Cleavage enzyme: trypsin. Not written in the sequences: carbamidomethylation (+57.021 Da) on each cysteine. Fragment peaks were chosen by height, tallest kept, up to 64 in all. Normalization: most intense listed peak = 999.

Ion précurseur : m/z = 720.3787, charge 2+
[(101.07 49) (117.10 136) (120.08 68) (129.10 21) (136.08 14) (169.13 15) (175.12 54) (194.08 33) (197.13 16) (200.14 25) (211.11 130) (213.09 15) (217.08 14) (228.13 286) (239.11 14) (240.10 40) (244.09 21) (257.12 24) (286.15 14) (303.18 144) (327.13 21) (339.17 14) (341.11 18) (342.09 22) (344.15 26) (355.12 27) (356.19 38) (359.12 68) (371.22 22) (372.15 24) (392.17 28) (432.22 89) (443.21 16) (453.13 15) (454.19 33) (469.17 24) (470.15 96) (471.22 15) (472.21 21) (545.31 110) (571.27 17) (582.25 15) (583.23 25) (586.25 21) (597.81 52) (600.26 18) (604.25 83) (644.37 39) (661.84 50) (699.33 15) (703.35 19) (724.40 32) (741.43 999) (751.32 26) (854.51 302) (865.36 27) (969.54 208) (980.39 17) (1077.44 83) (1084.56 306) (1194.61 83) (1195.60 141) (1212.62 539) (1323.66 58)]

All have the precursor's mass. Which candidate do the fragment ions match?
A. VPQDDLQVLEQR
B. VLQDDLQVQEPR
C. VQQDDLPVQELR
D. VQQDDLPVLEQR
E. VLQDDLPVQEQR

The answer is D.

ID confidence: very strong
Assigned peaks: y6 741.43 | y10 1212.62 | y9 1084.56 | y7 854.51 | b2 228.13 | y8 969.54 | y2 303.18 | y10-NH3 1195.60 | b2-NH3 211.11 | y4 545.31 | y3 432.22 | y10-H2O 1194.61 | QDD internal 359.12 | y11-NH3 1323.66 | y1 175.12 | y10-H2O^2+ 597.81 | y11-H2O^2+ 661.84 | imm(Q) 101.07 | y5 644.37 | b3 356.19 | b4-NH3 454.19 | y6-NH3 724.40 | DDL internal 344.15 | a2 200.14 | QQD internal 372.15 | QQ internal 257.12 | y6^2+ 371.22 | QD internal 244.09 | QDDL internal 472.21 | b5 586.25 | PV internal 197.13 | b4 471.22 | b6 699.33 | PV-CO internal 169.13 | y2-NH3 286.15 | b3-NH3 339.17